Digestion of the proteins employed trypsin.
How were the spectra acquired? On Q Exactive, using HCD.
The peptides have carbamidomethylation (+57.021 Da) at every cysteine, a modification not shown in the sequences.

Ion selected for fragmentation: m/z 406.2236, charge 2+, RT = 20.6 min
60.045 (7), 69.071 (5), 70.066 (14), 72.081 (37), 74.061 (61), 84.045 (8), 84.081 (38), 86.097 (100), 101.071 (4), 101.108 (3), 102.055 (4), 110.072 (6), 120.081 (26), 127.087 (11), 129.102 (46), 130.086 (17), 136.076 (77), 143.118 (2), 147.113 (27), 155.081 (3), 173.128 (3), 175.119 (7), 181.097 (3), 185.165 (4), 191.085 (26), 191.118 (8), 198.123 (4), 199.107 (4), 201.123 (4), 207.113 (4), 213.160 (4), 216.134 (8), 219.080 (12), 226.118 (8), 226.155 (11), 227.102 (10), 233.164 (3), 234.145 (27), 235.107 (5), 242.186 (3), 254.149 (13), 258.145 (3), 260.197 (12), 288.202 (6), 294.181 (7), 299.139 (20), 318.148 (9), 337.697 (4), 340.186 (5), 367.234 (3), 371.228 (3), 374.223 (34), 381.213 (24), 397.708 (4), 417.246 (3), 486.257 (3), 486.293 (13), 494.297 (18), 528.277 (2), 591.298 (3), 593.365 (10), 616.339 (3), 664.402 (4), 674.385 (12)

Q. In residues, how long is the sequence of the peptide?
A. Residue count: 7.

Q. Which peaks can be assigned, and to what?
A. immonium S (60.05), immonium V (72.08), immonium K-NH3 (84.08), immonium L/I (86.10), immonium K (101.11), immonium F (120.08), y1-H2O (129.10), y1-NH3 (130.09), y1 (147.11), b2-CH4SO (155.08), a2 (191.09), y2-H2O (216.13), b2 (219.08), y2 (234.15), b3-CH4SO (254.15), b3 (318.15), b4-CH4SO (367.23), parent-CH4SO++ (374.22), y3 (381.21), parent-NH3++ (397.71), y4 (494.30), y5 (593.37), y6 (664.40)

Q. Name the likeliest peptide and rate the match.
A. M(ox)AVIFSK, probability 0.99

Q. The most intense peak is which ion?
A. You are looking at immonium L/I at m/z 86.097, which corresponds to the immonium ion of leucine or isoleucine.

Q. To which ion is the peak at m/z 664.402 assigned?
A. m/z 664.402 is labelled y6, which refers to the last 6 residues (AVIFSK), charge 1+.

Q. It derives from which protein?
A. Peptidase M24 (Cthe_0541, A3DCU8, Acetivibrio thermocellus), residues 30 to 36.

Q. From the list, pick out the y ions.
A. y1, y2, y3, y4, y5 and y6.